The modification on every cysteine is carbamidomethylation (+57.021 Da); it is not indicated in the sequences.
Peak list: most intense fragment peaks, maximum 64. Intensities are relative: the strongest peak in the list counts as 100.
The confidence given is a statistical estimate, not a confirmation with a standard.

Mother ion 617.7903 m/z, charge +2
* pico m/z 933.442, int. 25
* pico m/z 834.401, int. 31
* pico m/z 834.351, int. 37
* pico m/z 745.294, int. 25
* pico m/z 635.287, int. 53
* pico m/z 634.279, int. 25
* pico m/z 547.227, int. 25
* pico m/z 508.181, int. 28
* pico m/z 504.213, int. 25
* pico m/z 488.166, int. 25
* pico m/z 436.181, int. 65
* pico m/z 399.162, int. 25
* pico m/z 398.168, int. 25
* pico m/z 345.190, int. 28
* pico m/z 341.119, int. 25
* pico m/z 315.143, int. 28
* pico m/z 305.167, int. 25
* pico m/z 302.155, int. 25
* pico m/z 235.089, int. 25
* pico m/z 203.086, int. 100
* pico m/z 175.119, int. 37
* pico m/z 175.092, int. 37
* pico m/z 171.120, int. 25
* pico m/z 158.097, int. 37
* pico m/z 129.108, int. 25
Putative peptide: MAVVAEPTCEK
Conf.: 0.99
Other possibilities: -
Formula: C51H87N13O18S2 | Theoretical neutral mass: 1233.5733 Da | Error: -5.9 ppm | Bonds covered: 5 of 10 | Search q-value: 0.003 | Cleavage: one end was not made by the enzyme | Order not shown by the fragments: M1-A2, A5-E6, P7-T8, C9-K11
Annotation:
* pico m/z 933.442, int. 25 [y8]
* pico m/z 834.401, int. 31 [n/a]
* pico m/z 834.351, int. 37 [y7]
* pico m/z 745.294, int. 25 [n/a]
* pico m/z 635.287, int. 53 [n/a]
* pico m/z 634.279, int. 25 [y5]
* pico m/z 547.227, int. 25 [n/a]
* pico m/z 508.181, int. 28 [n/a]
* pico m/z 504.213, int. 25 [n/a]
* pico m/z 488.166, int. 25 [n/a]
* pico m/z 436.181, int. 65 [y3]
* pico m/z 399.162, int. 25 [n/a]
* pico m/z 398.168, int. 25 [n/a]
* pico m/z 345.190, int. 28 [n/a]
* pico m/z 341.119, int. 25 [n/a]
* pico m/z 315.143, int. 28 [n/a]
* pico m/z 305.167, int. 25 [n/a]
* pico m/z 302.155, int. 25 [b3]
* pico m/z 235.089, int. 25 [n/a]
* pico m/z 203.086, int. 100 [b2]
* pico m/z 175.119, int. 37 [n/a]
* pico m/z 175.092, int. 37 [a2]
* pico m/z 171.120, int. 25 [n/a]
* pico m/z 158.097, int. 37 [n/a]
* pico m/z 129.108, int. 25 [n/a]

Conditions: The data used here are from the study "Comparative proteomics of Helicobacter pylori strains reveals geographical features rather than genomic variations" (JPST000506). Experimental condition: organism: Helicobacter pylori. Proteolytic enzyme: trypsin.